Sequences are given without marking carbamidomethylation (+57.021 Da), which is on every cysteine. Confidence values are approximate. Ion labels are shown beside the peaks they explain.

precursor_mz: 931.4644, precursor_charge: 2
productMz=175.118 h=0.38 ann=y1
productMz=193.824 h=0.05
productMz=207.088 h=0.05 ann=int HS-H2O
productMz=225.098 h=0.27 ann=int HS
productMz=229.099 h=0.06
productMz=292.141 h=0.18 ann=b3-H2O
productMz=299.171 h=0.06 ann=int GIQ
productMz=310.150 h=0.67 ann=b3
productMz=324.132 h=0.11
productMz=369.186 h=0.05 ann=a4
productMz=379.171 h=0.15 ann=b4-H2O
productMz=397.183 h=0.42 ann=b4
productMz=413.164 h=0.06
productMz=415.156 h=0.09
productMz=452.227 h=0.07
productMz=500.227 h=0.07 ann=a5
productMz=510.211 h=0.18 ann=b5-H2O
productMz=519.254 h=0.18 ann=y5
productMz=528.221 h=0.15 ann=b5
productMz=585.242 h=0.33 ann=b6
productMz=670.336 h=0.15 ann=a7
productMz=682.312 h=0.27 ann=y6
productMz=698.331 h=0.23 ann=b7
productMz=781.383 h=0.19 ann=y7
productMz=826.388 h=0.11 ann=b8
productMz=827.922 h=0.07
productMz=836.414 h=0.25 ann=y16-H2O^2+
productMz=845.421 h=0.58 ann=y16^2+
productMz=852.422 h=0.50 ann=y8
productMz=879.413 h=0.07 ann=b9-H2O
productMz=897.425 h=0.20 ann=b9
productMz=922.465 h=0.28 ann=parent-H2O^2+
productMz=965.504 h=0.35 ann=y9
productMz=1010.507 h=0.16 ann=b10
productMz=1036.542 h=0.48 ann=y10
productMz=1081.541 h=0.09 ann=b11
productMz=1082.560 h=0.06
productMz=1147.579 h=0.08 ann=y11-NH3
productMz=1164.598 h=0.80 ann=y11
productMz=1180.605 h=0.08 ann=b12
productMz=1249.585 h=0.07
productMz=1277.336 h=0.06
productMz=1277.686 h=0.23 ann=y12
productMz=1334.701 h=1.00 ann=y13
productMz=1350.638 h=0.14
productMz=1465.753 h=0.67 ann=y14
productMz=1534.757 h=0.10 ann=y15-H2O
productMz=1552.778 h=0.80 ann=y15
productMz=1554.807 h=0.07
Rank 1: TAHSMGIQAIAVYSAADR (99%)
Elemental formula: C79H128N24O26S; Calculated mass: 1860.9152 Da; Bonds covered: 13 of 17; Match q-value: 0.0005; Protein match: Biotin carboxylase (lpg1829, Q5ZUG9); Species: Legionella pneumophila; Neutral mass: 1860.914 Da

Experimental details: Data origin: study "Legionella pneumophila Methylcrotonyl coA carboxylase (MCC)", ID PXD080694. The study covers Legionella pneumophila subsp. pneumophila and Legionella pneumophila subsp. pneumophila str. Philadelphia 1. Sample conditions: strain: Philadelphia 1 (ATCC 33152); extract: StrepXT affinity purification, SDS-PAGE gel band. The protease here was trypsin. Instrument | Orbitrap Exploris 240.